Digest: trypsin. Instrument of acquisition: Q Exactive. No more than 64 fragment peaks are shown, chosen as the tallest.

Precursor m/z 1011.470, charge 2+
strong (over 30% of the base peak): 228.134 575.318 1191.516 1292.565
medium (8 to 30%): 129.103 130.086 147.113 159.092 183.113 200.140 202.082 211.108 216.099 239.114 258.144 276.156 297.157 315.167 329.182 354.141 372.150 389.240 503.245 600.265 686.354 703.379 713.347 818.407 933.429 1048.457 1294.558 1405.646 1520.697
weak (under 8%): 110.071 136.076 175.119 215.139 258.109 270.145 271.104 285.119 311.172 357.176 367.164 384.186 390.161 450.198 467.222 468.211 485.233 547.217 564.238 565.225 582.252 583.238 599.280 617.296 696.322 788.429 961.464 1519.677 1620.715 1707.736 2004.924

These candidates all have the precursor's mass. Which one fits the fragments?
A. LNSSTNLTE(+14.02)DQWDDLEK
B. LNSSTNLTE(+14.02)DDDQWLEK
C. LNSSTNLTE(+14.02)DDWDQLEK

B, i.e. LNSSTNLTE(+14.02)DDDQWLEK. Matched b and y ions: 14 for A, 17 for B and 15 for C.

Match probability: 0.90
Fragment ions: 147.113 -> y1; 276.156 -> y2; 389.240 -> y3; 575.318 -> y4; 703.379 -> y5; 818.407 -> y6; 933.429 -> y7; 1048.457 -> y8; 1191.516 -> y9; 1292.565 -> y10; 1405.646 -> y11; 1519.677 -> y12; 1620.715 -> y13; 228.134 -> b2; 315.167 -> b3; 503.245 -> b5; 617.296 -> b6; 129.103 -> y1-H2O; 130.086 -> y1-NH3; 258.144 -> y2-H2O; 686.354 -> y5-NH3; 211.108 -> b2-NH3; 297.157 -> b3-H2O; 384.186 -> b4-H2O; 485.233 -> b5-H2O; 599.280 -> b6-H2O; 600.265 -> b6-NH3; 713.347 -> b7-NH3; 200.140 -> a2; 202.082 -> int(NS); 215.139 -> int(LT); 216.099 -> int(TN); 311.172 -> int(TNL-H2O); 329.182 -> int(TNL); 390.161 -> int(NSST); 159.092 -> W immonium